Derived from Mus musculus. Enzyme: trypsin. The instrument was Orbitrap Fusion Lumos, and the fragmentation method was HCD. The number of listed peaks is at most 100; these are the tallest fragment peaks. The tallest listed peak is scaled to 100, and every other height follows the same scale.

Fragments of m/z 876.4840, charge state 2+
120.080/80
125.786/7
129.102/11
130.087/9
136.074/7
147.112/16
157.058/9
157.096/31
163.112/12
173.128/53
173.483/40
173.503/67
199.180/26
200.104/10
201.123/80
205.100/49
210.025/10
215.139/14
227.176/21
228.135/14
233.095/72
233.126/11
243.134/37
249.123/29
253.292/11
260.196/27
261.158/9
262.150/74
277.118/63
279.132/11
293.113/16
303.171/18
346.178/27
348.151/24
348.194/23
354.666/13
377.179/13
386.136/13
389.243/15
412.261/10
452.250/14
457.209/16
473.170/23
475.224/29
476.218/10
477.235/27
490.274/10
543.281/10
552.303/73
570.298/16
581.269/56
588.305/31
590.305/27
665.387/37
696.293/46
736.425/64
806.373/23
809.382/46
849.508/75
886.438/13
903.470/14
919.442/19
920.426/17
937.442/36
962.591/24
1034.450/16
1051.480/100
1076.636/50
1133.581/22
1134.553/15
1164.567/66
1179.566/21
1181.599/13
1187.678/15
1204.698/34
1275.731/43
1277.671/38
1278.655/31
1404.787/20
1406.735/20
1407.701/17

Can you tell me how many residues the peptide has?
Peptide length = 15 residues.

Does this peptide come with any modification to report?
No, none.

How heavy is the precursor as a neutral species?
It comes to 1750.953 Da, via (m/z − 1.00728) × 2.

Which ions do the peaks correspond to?
120.080 (imm F); 129.102 (y1-H2O); 130.087 (y1-NH3); 136.074 (imm Y); 147.112 (y1); 173.128 (a2); 201.123 (b2); 260.196 (y2); 348.194 (b3); 389.243 (y3); 476.218 (int FEAQ); 477.235 (b4); 552.303 (y4); 665.387 (y5); 736.425 (y6); 849.508 (y7); 886.438 (b8-NH3); 962.591 (y8); 1076.636 (y9); 1187.678 (y10-NH3); 1204.698 (y10); 1275.731 (y11); 1404.787 (y12)

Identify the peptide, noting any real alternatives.
SLFEAQNILAIYELK
How sure: 0.99

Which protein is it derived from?
Protein mono-ADP-ribosyltransferase PARP14 (Parp14, Q2EMV9), residues 555 to 569.

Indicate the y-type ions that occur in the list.
y1, y2, y3, y4, y5, y6, y7, y8, y9, y10, y11 and y12.

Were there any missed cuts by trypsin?
No site was missed.